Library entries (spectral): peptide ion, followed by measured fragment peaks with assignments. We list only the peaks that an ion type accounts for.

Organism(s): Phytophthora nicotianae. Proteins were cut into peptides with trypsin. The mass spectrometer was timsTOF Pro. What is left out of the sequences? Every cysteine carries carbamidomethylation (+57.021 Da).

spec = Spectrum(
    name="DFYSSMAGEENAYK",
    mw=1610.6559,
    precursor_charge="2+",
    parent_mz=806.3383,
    mass_to_charge=np.array([251.106, 263.102, 398.174, 426.170, 485.208, 513.197, 582.223, 600.230, 666.286, 713.265, 753.353, 802.313, 810.365, 881.406, 1012.447, 1099.477, 1168.499, 1169.502, 1186.512, 1302.491, 1332.549, 1349.580, 1611.668]),
    relInt=np.array([33, 47, 20, 95, 31, 106, 110, 41, 33, 189, 122, 344, 879, 1000, 433, 477, 20, 25, 626, 44, 69, 581, 446]),
    assignment=["internal-YS", "b2", "a3", "b3", "a4", "b4", "b5-H2O", "b5", "y12-H2O 2+", "b6-H2O", "y6", "b7", "y7", "y8", "y9", "y10", "y11-H2O", "y11-NH3", "y11", "b12", "y12-NH3", "y12", "precursor"]
)
How sure: confident

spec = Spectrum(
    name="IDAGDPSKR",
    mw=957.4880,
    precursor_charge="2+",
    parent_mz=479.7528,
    mass_to_charge=np.array([300.153, 330.174, 470.743, 472.210, 487.303, 602.320, 656.295, 659.351, 730.385, 845.412, 958.496]),
    relInt=np.array([16, 13, 27, 55, 186, 39, 15, 227, 352, 712, 1000]),
    assignment=["b3", "y6 2+", "precursor-H2O 2+", "b5", "y4", "y5", "b7", "y6", "y7", "y8", "precursor"]
)
How sure: confident

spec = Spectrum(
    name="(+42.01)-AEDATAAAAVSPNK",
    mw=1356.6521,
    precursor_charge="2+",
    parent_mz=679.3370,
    mass_to_charge=np.array([245.078, 358.127, 358.212, 429.166, 445.242, 512.202, 530.216, 544.308, 583.238, 601.251, 615.352, 654.277, 672.286, 686.387, 740.396, 743.324, 757.424, 796.351, 814.361, 828.457, 895.425, 913.433, 929.508, 982.540, 1000.548, 1097.571, 1115.575, 1244.634]),
    relInt=np.array([90, 392, 139, 243, 438, 502, 260, 163, 586, 152, 427, 64, 289, 692, 81, 236, 996, 46, 137, 1000, 19, 41, 925, 25, 181, 49, 190, 34]),
    assignment=["internal-ED", "b3", "y3", "b4", "y4", "b5-H2O", "b5", "y5", "b6-H2O", "b6", "y6", "b7-H2O", "b7", "y7", "y8-NH3", "b8", "y8", "b9-H2O", "b9", "y9", "b10-H2O", "b10", "y10", "y11-H2O", "y11", "y12-H2O", "y12", "y13"]
)
How sure: confident

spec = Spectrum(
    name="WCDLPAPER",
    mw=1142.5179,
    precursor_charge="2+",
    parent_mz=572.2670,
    mass_to_charge=np.array([319.122, 347.120, 389.149, 462.146, 472.257, 547.236, 569.307, 575.234, 682.391, 797.419, 957.451]),
    relInt=np.array([21, 40, 11, 147, 27, 74, 1000, 133, 222, 730, 419]),
    assignment=["a2", "b2", "internal-CDL", "b3", "y4", "a4", "y5", "b4", "y6", "y7", "y8"]
)
How sure: confident